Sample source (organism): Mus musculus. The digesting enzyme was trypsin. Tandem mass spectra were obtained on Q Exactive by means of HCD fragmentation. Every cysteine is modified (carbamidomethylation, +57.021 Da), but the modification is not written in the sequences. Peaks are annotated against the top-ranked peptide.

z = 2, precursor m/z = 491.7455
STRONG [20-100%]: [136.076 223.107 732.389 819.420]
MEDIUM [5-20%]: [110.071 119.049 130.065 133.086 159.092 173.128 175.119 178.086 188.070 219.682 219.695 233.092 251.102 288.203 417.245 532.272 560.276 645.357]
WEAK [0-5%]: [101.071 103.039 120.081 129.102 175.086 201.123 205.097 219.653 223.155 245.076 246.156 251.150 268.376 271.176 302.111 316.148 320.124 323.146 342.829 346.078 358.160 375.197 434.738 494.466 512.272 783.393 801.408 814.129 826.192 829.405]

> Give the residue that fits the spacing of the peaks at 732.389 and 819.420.
Peak-to-peak difference 87.031; matches serine (S), residue mass 87.032.

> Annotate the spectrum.
y1 +R 175.119
y2 +L 288.203
y3 +E 417.245
y4 +D 532.272
y5 +L 645.357
y6 +S 732.389
y7 +S 819.420
b2 +YS 251.102
y2-NH3 271.176
y7-H2O 801.408
b2-H2O 233.092
b3-H2O 320.124
a2 223.107
int. SL-CO 173.128
int. SL 201.123
int. DE 245.076
int. SLD 316.148
int. LDE 358.160
imm(Y) 136.076

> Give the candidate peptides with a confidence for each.
YSSLDELR, probability 99%